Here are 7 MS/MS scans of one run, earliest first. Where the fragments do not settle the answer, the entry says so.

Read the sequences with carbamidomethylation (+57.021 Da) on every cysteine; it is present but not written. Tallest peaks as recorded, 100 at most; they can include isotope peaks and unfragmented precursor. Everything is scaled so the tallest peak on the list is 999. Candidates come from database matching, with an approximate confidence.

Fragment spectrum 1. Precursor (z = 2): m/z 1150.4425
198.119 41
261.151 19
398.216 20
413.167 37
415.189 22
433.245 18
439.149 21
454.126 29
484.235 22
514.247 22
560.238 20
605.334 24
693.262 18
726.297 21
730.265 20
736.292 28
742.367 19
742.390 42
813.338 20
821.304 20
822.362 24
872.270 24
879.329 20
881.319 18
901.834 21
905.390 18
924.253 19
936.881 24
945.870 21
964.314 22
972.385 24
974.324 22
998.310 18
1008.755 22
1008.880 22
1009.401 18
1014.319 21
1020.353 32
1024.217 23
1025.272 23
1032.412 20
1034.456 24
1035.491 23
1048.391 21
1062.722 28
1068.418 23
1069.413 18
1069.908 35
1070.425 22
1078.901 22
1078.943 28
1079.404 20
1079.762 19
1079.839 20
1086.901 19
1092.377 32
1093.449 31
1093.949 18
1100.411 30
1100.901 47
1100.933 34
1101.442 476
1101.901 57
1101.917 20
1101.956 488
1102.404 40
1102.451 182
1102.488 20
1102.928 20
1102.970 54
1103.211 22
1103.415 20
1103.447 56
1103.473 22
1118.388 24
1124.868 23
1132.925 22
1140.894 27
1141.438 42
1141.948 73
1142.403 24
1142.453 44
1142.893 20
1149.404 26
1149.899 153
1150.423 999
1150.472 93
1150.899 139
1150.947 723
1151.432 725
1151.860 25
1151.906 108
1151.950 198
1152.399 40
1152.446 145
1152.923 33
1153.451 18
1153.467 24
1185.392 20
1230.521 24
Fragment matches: 261.15 -> y2 | 398.22 -> y3 | 742.39 -> y6 | 1230.52 -> y10 | 1008.88 -> y16++ | 1101.90 -> y18++ | 413.17 -> b4 | 726.30 -> b7 | 1185.39 -> b10 | 1020.35 -> b17++ | 1101.44 -> parent-H3PO4++ | 1141.44 -> parent-H2O++ | 1141.95 -> parent-NH3++ | 1102.40 -> y18++ isotope | 1142.45 -> parent-NH3++ isotope
Plausible peptides:
* PGEEPSEY[Phospho]TDEEDTKDHNK	65%
* PGEEPSEYT[Phospho]DEEDTKDHNK	30%
The doubt is over which residue is modified.

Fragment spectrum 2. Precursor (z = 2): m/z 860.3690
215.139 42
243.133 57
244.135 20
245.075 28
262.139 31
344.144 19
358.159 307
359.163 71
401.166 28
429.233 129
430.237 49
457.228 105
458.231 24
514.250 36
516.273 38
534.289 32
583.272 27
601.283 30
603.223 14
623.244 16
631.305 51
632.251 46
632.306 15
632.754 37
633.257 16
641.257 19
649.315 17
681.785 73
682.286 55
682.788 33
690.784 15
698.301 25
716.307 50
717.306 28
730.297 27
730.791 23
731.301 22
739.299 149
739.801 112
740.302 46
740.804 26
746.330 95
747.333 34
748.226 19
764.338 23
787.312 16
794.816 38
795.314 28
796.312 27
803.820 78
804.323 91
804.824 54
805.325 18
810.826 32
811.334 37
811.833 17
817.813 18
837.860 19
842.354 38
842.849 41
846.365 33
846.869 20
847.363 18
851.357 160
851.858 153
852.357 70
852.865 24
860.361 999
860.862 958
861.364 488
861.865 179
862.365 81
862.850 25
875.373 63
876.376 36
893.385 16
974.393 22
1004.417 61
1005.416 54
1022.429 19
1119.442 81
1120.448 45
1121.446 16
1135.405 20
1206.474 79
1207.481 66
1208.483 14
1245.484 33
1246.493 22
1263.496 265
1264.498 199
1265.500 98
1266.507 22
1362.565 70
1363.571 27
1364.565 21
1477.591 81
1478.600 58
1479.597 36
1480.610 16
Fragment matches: none made
Plausible peptides: unknown

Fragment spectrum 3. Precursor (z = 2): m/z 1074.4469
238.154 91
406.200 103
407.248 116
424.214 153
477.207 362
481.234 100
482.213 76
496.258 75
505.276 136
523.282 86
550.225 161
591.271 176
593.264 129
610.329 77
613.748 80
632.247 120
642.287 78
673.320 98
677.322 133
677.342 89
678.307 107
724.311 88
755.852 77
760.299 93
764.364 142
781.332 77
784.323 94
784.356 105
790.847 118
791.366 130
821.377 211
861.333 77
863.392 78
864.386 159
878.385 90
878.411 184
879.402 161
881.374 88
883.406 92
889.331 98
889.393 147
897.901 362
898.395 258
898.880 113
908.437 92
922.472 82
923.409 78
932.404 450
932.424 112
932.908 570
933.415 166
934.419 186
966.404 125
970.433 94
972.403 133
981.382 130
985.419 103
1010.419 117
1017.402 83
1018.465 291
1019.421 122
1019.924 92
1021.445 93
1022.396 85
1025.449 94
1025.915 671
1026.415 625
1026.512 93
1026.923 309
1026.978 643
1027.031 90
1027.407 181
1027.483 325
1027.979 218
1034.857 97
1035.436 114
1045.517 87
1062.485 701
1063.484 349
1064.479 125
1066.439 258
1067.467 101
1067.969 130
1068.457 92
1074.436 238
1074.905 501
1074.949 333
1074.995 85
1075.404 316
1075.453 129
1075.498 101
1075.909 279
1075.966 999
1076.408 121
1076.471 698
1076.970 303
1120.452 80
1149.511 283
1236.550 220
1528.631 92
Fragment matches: 477.21 -> y4 | 677.32 -> y6 | 764.36 -> y7 | 821.38 -> y8 | 878.41 -> y9 | 1062.49 -> y11 | 1149.51 -> y12 | 1236.55 -> y13 | 897.90 -> y19++ | 981.38 -> y20++ | 550.23 -> b5 | 790.85 -> y17-H2O++ | 932.40 -> y20-H3PO4++ | 972.40 -> y20-H2O++ | 523.28 -> b6-H3PO4 | 610.33 -> b7-H3PO4 | 1025.45 -> parent-H3PO4++ | 898.40 -> y19++ isotope | 932.91 -> y20-H3PO4++ isotope | 933.42 -> y20-H3PO4++ 2nd isotope | 1063.48 -> y11 isotope | 1064.48 -> y11 2nd isotope
Plausible peptides:
* VSS[Phospho]PVASGM[Oxidation]SSPSGGSTVSFSH	85%
* VS[Phospho]SPVASGM[Oxidation]SSPSGGSTVSFSH	10%
The doubt is over which residue is modified.

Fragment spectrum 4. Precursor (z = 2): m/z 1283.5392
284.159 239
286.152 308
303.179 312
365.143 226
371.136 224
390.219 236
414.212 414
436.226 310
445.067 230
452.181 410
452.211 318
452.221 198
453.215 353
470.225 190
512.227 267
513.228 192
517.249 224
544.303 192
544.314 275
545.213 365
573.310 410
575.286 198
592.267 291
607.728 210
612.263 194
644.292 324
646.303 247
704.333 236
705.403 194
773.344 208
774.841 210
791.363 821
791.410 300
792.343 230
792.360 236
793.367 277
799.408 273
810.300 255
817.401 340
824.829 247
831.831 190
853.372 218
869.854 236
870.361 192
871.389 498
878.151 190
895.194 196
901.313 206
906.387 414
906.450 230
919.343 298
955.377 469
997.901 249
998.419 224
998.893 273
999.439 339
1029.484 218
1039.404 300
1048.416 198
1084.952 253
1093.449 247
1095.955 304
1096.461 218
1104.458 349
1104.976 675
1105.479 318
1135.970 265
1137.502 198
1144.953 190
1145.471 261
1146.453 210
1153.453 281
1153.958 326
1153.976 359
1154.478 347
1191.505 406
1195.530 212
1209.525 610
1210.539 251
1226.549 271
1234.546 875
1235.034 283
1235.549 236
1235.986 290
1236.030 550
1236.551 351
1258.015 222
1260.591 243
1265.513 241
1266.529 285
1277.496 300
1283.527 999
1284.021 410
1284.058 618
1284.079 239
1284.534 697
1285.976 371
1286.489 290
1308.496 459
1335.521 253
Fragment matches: 303.18 -> y3 | 575.29 -> y7 | 704.33 -> y8 | 791.36 -> y9 | 906.39 -> y10 | 831.83 -> y16++ | 997.90 -> y20++ | 1153.45 -> y23++ | 817.40 -> b8 | 286.15 -> y3-NH3 | 773.34 -> y9-H2O | 1209.53 -> y13-H3PO4 | 869.85 -> y18-H3PO4++ | 998.42 -> y21-H3PO4++ | 1104.46 -> y23-H3PO4++ | 1144.95 -> y23-NH3++ | 799.41 -> b8-H2O | 1234.55 -> parent-H3PO4++ | 470.23 -> internal PDVSA | 792.36 -> y9 isotope | 870.36 -> y18-H3PO4++ isotope | 1153.96 -> y23++ isotope
Plausible peptides:
* FLPDVSASSPEEPHS[Phospho]DSEGAGSGAR	98%

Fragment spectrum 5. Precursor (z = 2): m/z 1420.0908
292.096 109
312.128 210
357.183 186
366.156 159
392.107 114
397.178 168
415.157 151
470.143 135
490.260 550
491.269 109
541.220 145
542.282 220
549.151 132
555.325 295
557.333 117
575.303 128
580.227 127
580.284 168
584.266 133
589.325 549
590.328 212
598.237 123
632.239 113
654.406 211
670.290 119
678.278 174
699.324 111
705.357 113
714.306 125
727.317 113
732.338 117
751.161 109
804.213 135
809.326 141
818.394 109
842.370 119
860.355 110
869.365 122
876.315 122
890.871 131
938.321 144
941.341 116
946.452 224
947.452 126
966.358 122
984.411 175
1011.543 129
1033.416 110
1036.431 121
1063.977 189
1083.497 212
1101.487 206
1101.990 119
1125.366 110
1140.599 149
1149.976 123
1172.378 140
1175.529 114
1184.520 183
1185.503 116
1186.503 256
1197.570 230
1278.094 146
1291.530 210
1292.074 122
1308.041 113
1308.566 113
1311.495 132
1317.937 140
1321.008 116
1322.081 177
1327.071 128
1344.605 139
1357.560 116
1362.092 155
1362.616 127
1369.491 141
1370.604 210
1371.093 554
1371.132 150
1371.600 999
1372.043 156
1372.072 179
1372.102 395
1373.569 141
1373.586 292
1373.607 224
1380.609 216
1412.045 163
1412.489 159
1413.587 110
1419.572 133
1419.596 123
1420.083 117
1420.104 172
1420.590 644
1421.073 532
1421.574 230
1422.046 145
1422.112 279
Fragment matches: 490.26 -> y4 | 589.33 -> y5 | 818.39 -> y7 | 946.45 -> y8 | 1083.50 -> y9 | 541.22 -> b6 | 598.24 -> b7 | 580.23 -> b7-H2O | 1370.60 -> parent-H3PO4++ | 590.33 -> y5 isotope | 947.45 -> y8 isotope
Plausible peptides:
* ADAPDAGAQSDS[Phospho]ELPSYHQNDVSLDR isolated at M+1	25%
* ADAPDAGAQ[Deamidated]SDSELPS[Phospho]YHQNDVSLDR	20%
* ADAPDAGAQS[Phospho]DSELPSYHQNDVSLDR isolated at M+1	20%
* ADAPDAGAQSDSELPS[Phospho]YHQNDVSLDR isolated at M+1	15%

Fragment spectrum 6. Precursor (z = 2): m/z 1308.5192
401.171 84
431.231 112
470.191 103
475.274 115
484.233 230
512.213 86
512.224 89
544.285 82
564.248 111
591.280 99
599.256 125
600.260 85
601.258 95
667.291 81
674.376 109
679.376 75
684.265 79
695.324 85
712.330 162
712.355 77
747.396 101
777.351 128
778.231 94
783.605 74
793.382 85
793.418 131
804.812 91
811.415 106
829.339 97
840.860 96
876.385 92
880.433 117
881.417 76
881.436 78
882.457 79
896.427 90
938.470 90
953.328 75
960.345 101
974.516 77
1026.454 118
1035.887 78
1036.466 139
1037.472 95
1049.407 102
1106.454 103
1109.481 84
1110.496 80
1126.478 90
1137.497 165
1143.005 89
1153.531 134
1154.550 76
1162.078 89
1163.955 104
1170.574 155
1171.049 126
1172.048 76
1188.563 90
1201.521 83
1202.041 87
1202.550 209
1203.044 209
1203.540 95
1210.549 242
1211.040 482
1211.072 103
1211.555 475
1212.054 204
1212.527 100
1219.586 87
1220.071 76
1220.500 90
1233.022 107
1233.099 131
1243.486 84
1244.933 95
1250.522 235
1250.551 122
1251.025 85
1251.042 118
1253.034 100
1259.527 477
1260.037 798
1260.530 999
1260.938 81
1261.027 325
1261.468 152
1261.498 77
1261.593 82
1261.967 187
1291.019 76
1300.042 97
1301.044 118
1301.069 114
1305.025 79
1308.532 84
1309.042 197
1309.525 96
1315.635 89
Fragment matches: 777.35 -> y6 | 1036.47 -> y9 | 512.22 -> b5 | 599.26 -> b6 | 712.36 -> b7 | 811.42 -> b8 | 1106.45 -> b11 | 1250.52 -> b13 | 679.38 -> y6-H3PO4 | 938.47 -> y9-H3PO4 | 793.42 -> b8-H2O | 880.43 -> b9-H3PO4 | 1315.64 -> b14-H3PO4 | 484.23 -> a5 | 1259.53 -> parent-H3PO4++ | 600.26 -> b6 isotope | 881.44 -> b9-H3PO4 isotope | 1037.47 -> y9 isotope | 1260.04 -> parent-H3PO4++ isotope | 1260.53 -> parent-H3PO4++ 2nd isotope | 1261.03 -> parent-H3PO4++ 3rd isotope
Plausible peptides:
* HGSMVSLVS[Phospho]GASGYS[Phospho]ATST[Phospho]SSFKK	15%
* HGSMVSLVS[Phospho]GASGY[Phospho]SATSTSS[Phospho]FKK	15%
* HGSMVSLVS[Phospho]GASGYSATS[Phospho]T[Phospho]SSFKK	5%
* HGSMVSLVS[Phospho]GASGY[Phospho]SATSTS[Phospho]SFKK	5%
The doubt is over which residue is modified.

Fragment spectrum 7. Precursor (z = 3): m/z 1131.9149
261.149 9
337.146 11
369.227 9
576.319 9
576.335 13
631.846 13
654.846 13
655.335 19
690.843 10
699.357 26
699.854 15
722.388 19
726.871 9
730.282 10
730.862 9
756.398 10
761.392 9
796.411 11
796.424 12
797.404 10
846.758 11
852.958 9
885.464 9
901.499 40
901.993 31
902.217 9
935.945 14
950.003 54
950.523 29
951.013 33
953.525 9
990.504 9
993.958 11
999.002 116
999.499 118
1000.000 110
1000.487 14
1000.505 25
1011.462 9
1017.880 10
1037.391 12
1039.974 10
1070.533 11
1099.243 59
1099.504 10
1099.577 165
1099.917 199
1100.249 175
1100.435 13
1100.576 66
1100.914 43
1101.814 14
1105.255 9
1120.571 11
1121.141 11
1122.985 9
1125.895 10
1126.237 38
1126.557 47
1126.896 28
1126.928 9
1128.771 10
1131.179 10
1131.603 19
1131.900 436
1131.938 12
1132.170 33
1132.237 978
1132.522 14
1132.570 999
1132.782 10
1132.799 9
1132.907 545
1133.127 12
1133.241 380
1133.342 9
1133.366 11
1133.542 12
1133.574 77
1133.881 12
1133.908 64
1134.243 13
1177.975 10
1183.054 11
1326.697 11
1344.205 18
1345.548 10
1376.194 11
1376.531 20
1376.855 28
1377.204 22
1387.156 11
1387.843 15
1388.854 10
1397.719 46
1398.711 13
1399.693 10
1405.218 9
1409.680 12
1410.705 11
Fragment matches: 576.34 -> y5 | 901.50 -> y8 | 761.39 -> y13++ | 999.00 -> y18++ | 1405.22 -> y26++ | 1070.53 -> y29+++ | 1326.70 -> b12 | 1397.72 -> b13 | 699.36 -> b13++ | 796.41 -> b15++ | 1183.05 -> b22++ | 1409.68 -> b26++ | 852.96 -> y16-H3PO4++ | 950.00 -> y18-H3PO4++ | 990.50 -> y18-NH3++ | 654.85 -> b12-H2O++ | 655.34 -> b12-NH3++ | 690.84 -> b13-NH3++ | 1099.24 -> parent-H3PO4+++ | 1125.90 -> parent-H2O+++ | 1126.24 -> parent-NH3+++ | 1131.90 -> parent+++ | 699.85 -> b13++ isotope | 999.50 -> y18++ isotope | 1000.00 -> y18++ 2nd isotope | 1000.51 -> y18++ 3rd isotope | 1099.58 -> parent-H3PO4+++ isotope | 1099.92 -> parent-H3PO4+++ 2nd isotope | 1100.25 -> parent-H3PO4+++ 3rd isotope | 1132.24 -> parent+++ isotope | 1132.57 -> parent+++ 2nd isotope | 1132.91 -> parent+++ 3rd isotope | 1398.71 -> b13 isotope
Plausible peptides:
* ALLTWRPNSGETAPPPPSPVS[Phospho]EKPLDTISQK	35%
* ALLTWRPNSGETAPPPPS[Phospho]PVSEKPLDTISQK	25%
The doubt is over which residue is modified.

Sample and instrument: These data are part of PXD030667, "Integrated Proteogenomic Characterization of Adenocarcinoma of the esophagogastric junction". Species sampled: Homo sapiens. Enzyme: trypsin. Instrument of acquisition: autoflex.